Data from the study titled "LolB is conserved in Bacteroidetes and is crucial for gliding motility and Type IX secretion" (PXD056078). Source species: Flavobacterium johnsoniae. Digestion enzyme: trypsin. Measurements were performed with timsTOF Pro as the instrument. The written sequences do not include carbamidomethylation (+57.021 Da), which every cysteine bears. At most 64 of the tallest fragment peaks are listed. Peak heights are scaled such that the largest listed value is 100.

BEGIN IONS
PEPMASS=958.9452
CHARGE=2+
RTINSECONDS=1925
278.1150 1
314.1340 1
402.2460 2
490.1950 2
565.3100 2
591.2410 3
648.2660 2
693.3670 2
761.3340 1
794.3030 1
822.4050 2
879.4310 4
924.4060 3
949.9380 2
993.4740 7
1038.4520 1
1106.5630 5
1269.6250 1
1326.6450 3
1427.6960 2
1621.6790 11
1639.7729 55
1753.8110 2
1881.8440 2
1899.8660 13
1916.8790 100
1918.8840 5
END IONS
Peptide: YNPDTGYLNGEQYNIR, 99%
Mods: none; Precursor mass error: +3.0 ppm; Matched intensity: 86%; Protein match: TonB-dependent Receptor Plug Domain (SAMN05444388_10978, A0A1M5S0F2); Taxon: Flavobacterium johnsoniae; Precursor neutral mass: 1915.876 Da; Residues the ladder does not order: P3-D4, N14-R16
Fragment matches: 1916.8790: parent | 1639.7729: y14 | 993.4740: y8 | 1106.5630: y9 | 879.4310: y7 | 1326.6450: y11 | 591.2410: b5 | 924.4060: b8 | 648.2660: b6 | 693.3670: y5 | 949.9380: parent-H2O++ | 1427.6960: y12 | 402.2460: y3 | 565.3100: y4 | 822.4050: y6 | 490.1950: b4 | 1753.8110: y15 | 1038.4520: b9 | 278.1150: b2 | 794.3030: b7-NH3 | 314.1340: internal-PDT | 1269.6250: y10